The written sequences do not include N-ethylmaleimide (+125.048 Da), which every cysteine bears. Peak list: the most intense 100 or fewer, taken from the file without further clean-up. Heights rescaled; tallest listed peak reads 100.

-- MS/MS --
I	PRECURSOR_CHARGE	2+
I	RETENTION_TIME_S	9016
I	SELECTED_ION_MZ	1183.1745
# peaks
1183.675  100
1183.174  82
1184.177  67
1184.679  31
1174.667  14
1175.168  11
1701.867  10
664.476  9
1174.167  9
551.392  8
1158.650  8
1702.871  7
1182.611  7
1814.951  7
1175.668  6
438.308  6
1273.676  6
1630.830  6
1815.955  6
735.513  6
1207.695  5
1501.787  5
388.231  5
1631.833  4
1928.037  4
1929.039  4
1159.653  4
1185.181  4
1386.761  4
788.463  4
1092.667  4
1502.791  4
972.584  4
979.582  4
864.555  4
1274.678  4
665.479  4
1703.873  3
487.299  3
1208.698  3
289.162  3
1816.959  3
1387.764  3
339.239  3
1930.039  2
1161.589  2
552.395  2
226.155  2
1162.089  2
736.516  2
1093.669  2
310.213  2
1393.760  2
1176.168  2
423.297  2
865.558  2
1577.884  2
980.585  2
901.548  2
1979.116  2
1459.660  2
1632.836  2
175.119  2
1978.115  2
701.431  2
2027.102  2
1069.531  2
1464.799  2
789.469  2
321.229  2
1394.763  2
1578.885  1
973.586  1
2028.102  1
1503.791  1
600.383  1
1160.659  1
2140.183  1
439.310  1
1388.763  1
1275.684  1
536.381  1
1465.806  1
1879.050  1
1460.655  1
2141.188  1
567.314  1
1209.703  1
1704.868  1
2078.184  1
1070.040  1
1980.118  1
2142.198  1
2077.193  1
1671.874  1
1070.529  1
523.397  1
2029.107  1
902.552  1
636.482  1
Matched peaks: 175.12 y1 +R, 289.16 y2 +N, 388.23 y3 +V, 487.30 y4 +V, 600.38 y5 +L, 701.43 y6 +T, 788.46 y7 +S, 901.55 y8 +L, 972.58 y9 +A, 1158.65 y11 +GE, 1273.68 y12 +D, 1386.76 y13 +I, 1501.79 y14 +D, 1630.83 y15 +E, 1701.87 y16 +A, 1814.95 y17 +I, 1928.04 y18 +I, 2027.10 y19 +V, 2140.18 y20 +L, 226.16 b2 +KP, 339.24 b3 +L, 438.31 b4 +V, 551.39 b5 +I, 664.48 b6 +I, 735.51 b7 +A, 864.56 b8 +E, 979.58 b9 +D, 1092.67 b10 +I, 1207.70 b11 +D, 1393.76 b13 +GE, 1464.80 b14 +A, 1577.88 b15 +L, 1879.05 b18 +STL, 1978.12 b19 +V, 2077.19 b20 +V, 321.23 b3-H2O, 523.40 a5, 636.48 a6, 1174.17 precursor-H2O++, 1174.67 precursor-NH3++, 1183.17 precursor++, 310.21 internal PLV, 423.30 internal PLVI, 536.38 internal PLVII, 439.31 b4 iso1, 552.40 b5 iso1, 665.48 b6 iso1, 736.52 b7 iso1, 789.47 y7 iso1, 865.56 b8 iso1, 902.55 y8 iso1, 973.59 y9 iso1, 980.59 b9 iso1, 1093.67 b10 iso1, 1159.65 y11 iso1, 1160.66 y11 iso2, 1175.17 precursor-NH3++ iso1, 1175.67 precursor-NH3++ iso2, 1176.17 precursor-NH3++ iso3, 1183.68 precursor++ iso1, 1184.18 precursor++ iso2, 1184.68 precursor++ iso3, 1208.70 b11 iso1, 1209.70 b11 iso2, 1274.68 y12 iso1, 1275.68 y12 iso2, 1387.76 y13 iso1, 1388.76 y13 iso2, 1394.76 b13 iso1, 1465.81 b14 iso1, 1502.79 y14 iso1, 1503.79 y14 iso2, 1578.89 b15 iso1, 1631.83 y15 iso1, 1632.84 y15 iso2, 1702.87 y16 iso1, 1703.87 y16 iso2, 1704.87 y16 iso3, 1815.96 y17 iso1, 1816.96 y17 iso2, 1929.04 y18 iso1, 1930.04 y18 iso2, 1979.12 b19 iso1, 1980.12 b19 iso2, 2028.10 y19 iso1, 2029.11 y19 iso2, 2078.18 b20 iso1, 2141.19 y20 iso1, 2142.20 y20 iso2
Top candidate: KPLVIIAEDIDGEALSTLVVNR
Confidence: 0.99
Mods: none
Calculated mass: 2364.3264 Da
Precursor mass error: +3.4 ppm
Order not fixed by the main ion series: K1-P2, G12-E13

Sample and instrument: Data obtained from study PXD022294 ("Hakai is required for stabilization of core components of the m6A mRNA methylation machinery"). Sample: Drosophila melanogaster. Sample details: strain: S2R+; material: cells; silac mix: Hakai knockdown (heavy) vs lacZ control knockdown (light), forward. The peptides come from proteins digested with trypsin. The mass spectrometer used was Q Exactive Plus, with HCD as the fragmentation method.